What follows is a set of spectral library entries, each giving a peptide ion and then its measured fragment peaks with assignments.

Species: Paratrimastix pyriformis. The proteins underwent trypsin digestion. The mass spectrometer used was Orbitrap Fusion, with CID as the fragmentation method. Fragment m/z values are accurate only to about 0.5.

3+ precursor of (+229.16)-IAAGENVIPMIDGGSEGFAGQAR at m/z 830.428
246.07 4 y2+
374.28 5 y3+
431.25 19 y4+
432.31 6 y4+ iso1
442.92 20 b7++
457.25 7
485.34 4 b3+
499.48 24 b8++
502.21 19 y5+
503.28 7 y5+ iso1
548.02 4
571.26 4
649.34 9 y6+
650.33 3 y6+ iso1
670.22 10 b11++
671.44 3 b5+
706.39 23 y7+
707.43 9 y7+ iso1
738.13 11
746.59 15
747.32 56 y15++
769.27 6
770.30 5
785.37 16 b6+
786.41 4 b6+ iso1
787.38 7
798.67 6
803.66 6 y16++
818.78 9
844.28 3
883.68 4 b16-H2O++
884.55 23 b7+
885.45 12 b7+ iso1
921.54 4
922.42 7 y9+
951.71 9
963.45 4
979.44 5 y10+
980.77 5
991.42 5
994.32 4
995.16 14
997.64 100 b8+
998.70 67 b8+ iso1
1000.12 5
1030.44 13
1036.42 7 y11+
1037.50 5 y11+ iso1
1059.19 4
1062.52 9
1063.48 6
1123.19 4
1151.61 8 y12+
1152.75 6 y12+ iso1
1158.84 13
1225.80 3 b10+
1247.61 6 y13-NH3+
1248.56 6 y13-NH3+ iso1
1338.85 5 b11+
1339.80 3 b11+ iso1
1475.70 3 y15-NH3+
1492.79 17 y15+ or b13-H2O+
1493.79 16
1494.70 3
Confidence in the match: firm

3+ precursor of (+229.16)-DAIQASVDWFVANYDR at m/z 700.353
290.23 10 y2+
302.21 5
329.45 6
364.87 5
399.23 12
399.90 4
408.50 9
416.19 4 b2+
448.93 42
453.20 17 y3+
454.21 4 y3+ iso1
457.96 10 b7++
515.19 6 b8++
515.85 5
529.30 15 b3+
530.29 5 b3+ iso1
535.78 6 y8++
549.92 10
567.20 56 y4+
568.22 17 y4+ iso1
593.98 7
594.82 6
608.63 88 b9++
621.26 9 y5-NH3+
623.04 5
623.69 7
638.27 64 y5+
639.44 22 y5+ iso1
657.36 13 b4+
658.44 5 b4+ iso1
668.56 4
670.19 5
682.18 100 b10++
688.79 21
720.17 5
728.42 16 b5+
729.59 6 b5+ iso1
731.65 98 b11++
733.34 4
737.32 46 y6+
738.38 20 y6+ iso1
767.18 69 b12++
768.50 6
797.32 10 b6-H2O+
798.40 5
801.26 5
815.71 15
824.38 5
884.41 22 y7+
885.61 21
896.40 5
905.71 34 b14++
906.42 9
907.16 4
914.47 13 b7+
915.51 8 b7+ iso1
1029.56 29 b8+
1030.50 21 b8+ iso1
1070.60 6 y8+
1071.77 5 y8+ iso1
1185.68 12
1186.63 9
1215.75 5 b9+
1216.76 5
Confidence in the match: firm

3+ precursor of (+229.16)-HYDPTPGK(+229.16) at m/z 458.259
171.21 2
199.19 2
265.88 100 b2++ or y3++
321.45 4
323.35 16 b3++
342.94 1
355.93 12 y5-H2O++
364.97 13 y5++
367.33 2
371.85 6 b4++
376.30 3 y1+
399.30 6
400.38 3
408.44 8
413.37 28 b5-H2O++ or y6-H2O++
422.42 79 y6++ or b5++
423.67 2
433.29 16 y2+
434.25 3 y2+ iso1
437.56 1
443.74 9
446.39 4
448.92 3
452.39 32 p-H2O+++
529.26 2
530.35 60 y3+
531.38 10 y3+ iso1
641.45 2
645.25 23 b3+
646.28 7 b3+ iso1
710.36 2
728.38 2 y5+
843.39 27 b5+ or y6+
844.57 11
Confidence in the match: firm